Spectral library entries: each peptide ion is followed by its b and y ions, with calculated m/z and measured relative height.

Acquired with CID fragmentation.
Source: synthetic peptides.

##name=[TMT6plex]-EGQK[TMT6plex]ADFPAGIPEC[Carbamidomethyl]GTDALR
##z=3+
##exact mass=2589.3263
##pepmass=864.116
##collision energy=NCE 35
m/e;abundance;assignment
359.213;10;b1
416.234;1;b2
451.279;3;b4^2
486.798;4;b5^2
509.735;5;y9^2
544.293;100;b3
617.845;27;b7^2
632.336;2;y6
666.372;7;b8^2
678.832;2;y13^2
701.890;15;b9^2
730.401;52;b10^2
752.367;1;y14^2
786.943;52;b11^2
792.367;8;y7
835.469;3;b12^2
845.399;1;y16^2
899.991;4;b13^2
901.551;1;b4
921.409;2;y8
972.588;1;b5
980.006;1;b14^2
1018.462;52;y9
1024.028;2;y17^2
1087.615;9;b6
1116.568;17;y19^2
1131.546;2;y10
1152.073;2;b18^2
1188.568;7;y11
1208.615;5;b19^2
1234.683;5;b7
1259.605;3;y12
1356.658;10;y13
1459.795;1;b10
1503.726;20;y14
1572.879;5;b11

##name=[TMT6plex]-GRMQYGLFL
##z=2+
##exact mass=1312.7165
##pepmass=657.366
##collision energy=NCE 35
m/e;abundance;assignment
279.170;10;y2
351.700;3;b4^2
433.231;3;b5^2
443.293;7;b2
461.742;17;b6^2
518.284;40;b7^2
574.333;14;b3
591.818;100;b8^2
612.339;2;y5
702.392;3;b4
740.398;1;y6
865.455;2;b5
871.438;4;y7
922.477;8;b6
1027.539;1;y8
1035.561;22;b7
1182.629;2;b8

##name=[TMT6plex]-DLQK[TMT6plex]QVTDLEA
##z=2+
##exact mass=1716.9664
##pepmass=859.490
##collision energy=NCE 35
m/e;abundance;assignment
345.197;4;b1
458.281;1;b2
536.332;8;b5^2
586.340;12;b3
636.390;7;b7^2
693.903;100;b8^2
750.445;29;b9^2
814.967;50;b10^2
943.598;2;b4
1071.656;2;b5
1132.641;3;y8
1170.725;2;b6
1260.700;1;y9
1373.784;4;y10

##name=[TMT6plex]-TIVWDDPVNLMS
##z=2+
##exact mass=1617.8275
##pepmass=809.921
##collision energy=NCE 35
m/e;abundance;assignment
444.302;17;b2
543.370;83;b3
660.339;50;y6
729.450;50;b4
775.365;17;y7
844.477;50;b5
959.504;100;b6
1076.472;50;y9
1155.625;50;b8
1269.668;33;b9
1382.752;50;b10